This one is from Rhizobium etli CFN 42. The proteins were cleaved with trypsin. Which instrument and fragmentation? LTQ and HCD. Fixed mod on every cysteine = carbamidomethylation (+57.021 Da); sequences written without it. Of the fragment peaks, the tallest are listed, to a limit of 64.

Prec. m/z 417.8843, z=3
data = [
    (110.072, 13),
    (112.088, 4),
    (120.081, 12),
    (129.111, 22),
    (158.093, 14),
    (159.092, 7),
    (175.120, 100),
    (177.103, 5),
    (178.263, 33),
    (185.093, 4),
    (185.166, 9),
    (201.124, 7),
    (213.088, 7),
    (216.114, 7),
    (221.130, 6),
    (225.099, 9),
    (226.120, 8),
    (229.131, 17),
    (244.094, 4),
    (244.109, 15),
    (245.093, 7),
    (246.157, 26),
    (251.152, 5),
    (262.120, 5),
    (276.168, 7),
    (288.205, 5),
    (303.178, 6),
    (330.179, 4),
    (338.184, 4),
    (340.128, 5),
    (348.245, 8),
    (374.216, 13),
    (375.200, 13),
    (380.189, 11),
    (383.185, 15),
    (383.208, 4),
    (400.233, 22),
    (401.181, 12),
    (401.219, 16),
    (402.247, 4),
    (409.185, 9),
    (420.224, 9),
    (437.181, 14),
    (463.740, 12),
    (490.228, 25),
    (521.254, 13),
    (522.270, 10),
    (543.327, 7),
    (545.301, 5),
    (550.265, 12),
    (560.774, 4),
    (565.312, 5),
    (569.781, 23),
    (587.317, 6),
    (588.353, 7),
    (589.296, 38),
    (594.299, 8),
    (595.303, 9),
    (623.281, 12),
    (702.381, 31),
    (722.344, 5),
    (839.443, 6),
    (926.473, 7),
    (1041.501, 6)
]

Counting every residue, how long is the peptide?
11 residues.

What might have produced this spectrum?
LPDSHLVDEAR (0.99)

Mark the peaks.
110.072 is immonium H, 112.088 is immonium R-NH3, 158.093 is y1-NH3, 175.120 is y1, 185.093 is int. PD-CO, 213.088 is int. PD, 225.099 is int. SH, 229.131 is y2-NH3, 246.157 is y2, 251.152 is int. HL, 338.184 is int. SHL, 340.128 is int. DSH, 375.200 is y3, 380.189 is y10^3, 420.224 is y7^2, 437.181 is int. PDSH, 463.740 is y8^2, 490.228 is y4, 521.254 is y9^2, 522.270 is a5, 550.265 is b5, 560.774 is y10-H2O^2, 569.781 is y10^2, 589.296 is y5, 702.381 is y6, 839.443 is y7, 926.473 is y8, 1041.501 is y9